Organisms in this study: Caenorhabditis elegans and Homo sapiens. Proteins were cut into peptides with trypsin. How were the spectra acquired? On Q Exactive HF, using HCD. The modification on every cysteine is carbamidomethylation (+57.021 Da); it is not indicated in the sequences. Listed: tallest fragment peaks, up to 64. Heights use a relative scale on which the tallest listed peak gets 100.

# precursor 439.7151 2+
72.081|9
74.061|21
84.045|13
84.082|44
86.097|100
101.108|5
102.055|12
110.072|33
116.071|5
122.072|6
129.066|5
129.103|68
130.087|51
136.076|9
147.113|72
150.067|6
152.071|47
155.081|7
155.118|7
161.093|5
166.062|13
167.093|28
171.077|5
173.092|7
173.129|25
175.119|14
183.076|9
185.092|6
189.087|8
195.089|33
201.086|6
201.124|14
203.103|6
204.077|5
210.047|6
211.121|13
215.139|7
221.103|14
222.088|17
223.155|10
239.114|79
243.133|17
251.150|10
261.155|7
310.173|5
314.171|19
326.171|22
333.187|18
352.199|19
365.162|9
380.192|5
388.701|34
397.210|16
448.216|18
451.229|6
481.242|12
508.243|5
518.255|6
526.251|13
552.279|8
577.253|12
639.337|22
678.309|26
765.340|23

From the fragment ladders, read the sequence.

The precursor m/z of 439.7151 at charge 2+ translates to a neutral mass of 877.416 Da.

y series from the C-terminal end, starting value H2O + H+ (19.018):
y1 175.119: +156.101 = R
y3 333.187: +158.068 = a gap consistent with A + S, or G + T
y4 448.216: +115.029 = D
y5 577.253: +129.037 = E
y6 678.309: +101.056 = T
y7 765.340: +87.031 = S
What remains between the final y ion and the whole peptide (MH+)? 113.08 = L/I

Combined: LSTED(158.068 Da)R. These steps give only the mass of each gap. L is written for L/I.

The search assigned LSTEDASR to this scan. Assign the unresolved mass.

- AS: calculated 158.069, observed 158.068
Total: 877.414 Da calculated, 877.416 Da from the precursor.

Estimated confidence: confident
Interpreted peaks:
86.097	imm L/I
678.309	y6
173.129	a2
765.340	y7
74.061	imm T
333.187	y3
448.216	y4
201.124	b2
175.119	y1
84.045	imm E-H2O
102.055	imm E
577.253	y5